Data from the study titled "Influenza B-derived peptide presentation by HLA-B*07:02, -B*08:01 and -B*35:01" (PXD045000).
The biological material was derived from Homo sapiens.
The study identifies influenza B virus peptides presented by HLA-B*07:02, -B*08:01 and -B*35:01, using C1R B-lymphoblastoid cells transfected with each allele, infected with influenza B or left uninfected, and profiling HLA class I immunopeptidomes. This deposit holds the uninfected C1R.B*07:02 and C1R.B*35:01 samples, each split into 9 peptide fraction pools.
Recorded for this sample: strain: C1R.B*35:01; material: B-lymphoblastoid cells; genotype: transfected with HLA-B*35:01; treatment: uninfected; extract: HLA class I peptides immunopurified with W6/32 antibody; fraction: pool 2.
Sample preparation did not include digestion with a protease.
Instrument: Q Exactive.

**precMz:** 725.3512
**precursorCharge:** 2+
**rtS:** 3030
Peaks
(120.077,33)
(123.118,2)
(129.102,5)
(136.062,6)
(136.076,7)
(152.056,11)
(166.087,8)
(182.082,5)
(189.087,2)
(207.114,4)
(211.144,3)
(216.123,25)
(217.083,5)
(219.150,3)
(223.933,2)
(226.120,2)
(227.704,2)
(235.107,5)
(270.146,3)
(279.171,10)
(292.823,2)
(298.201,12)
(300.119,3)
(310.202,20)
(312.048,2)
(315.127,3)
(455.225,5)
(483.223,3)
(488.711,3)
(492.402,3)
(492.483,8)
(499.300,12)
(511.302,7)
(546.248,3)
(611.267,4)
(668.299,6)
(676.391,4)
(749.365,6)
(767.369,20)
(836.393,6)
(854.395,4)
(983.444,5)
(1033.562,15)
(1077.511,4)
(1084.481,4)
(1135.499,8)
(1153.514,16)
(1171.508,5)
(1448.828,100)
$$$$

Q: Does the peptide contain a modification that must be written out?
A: No, none.

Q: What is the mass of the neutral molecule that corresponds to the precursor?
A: Neutral mass = 2 × (m/z − 1.00728) = 1448.688 Da.

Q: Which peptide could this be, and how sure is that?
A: GHSVTEGVSETSFL (near certain)

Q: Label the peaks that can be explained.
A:
b8: 767.369
b12-H2O: 1153.514
y2: 279.171
b9-H2O: 836.393
b7: 668.299
b8-H2O: 749.365
b10: 983.444
b12: 1171.508
b9: 854.395
b11: 1084.481
b6: 611.267
b10-H2O 2+: 483.223